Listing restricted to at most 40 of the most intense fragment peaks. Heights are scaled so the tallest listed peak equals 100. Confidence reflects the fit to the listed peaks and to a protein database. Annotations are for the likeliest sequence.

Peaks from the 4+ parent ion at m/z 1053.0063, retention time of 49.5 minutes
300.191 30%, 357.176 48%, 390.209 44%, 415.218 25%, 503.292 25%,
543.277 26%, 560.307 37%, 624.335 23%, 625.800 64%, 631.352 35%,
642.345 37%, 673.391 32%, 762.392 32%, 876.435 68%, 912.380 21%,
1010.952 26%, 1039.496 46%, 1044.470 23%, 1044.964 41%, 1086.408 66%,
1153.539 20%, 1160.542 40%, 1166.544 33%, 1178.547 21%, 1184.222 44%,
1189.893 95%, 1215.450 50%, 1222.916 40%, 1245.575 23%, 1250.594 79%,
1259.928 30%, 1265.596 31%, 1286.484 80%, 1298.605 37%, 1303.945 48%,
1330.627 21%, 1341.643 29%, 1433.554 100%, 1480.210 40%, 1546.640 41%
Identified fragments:
ion	m/z
y33+++	1189.893
y10	1250.594
y7	876.435
y10++	625.800
y36+++	1303.945
int(LDQ)	357.176
y8	1039.496
y3	390.209
y34+++	1222.916
b29++	1480.210
b6	642.345
y5	631.352
y21++	1166.544
y6	762.392
y35+++	1265.596
b3	300.191
y37+++	1341.643
b5	543.277
b4	415.218
y4	503.292
b6-H2O	624.335
y23++	1245.575
y9	1153.539
Peptide: SVLDQVAQTLGQHQDVSANVVGHTDSTGNPNYNMQLSQR (confidence 90%)
Chemical formula: C174H278N56O64S | Calculated mass: 4207.9941 Da | Mass error: +0.5 ppm | Bonds covered: 15 of 38 | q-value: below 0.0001 | Protein: OmpA family protein (H16_A2944, Q0K7K1) | Measured neutral mass: 4207.996 Da

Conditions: Material from Cupriavidus necator H16 was analysed. Conditions of this sample: strain: H16 (DSM 428); genome: GCA_000009285.2; material: whole cells; setting: chemostat steady state; medium: minimal medium, ammonium limitation (fructose carbon source); dilution rate: 0.20 per hour. Protease for the digest: trypsin. Spectra were acquired by HCD fragmentation; the instrument was Q Exactive HF.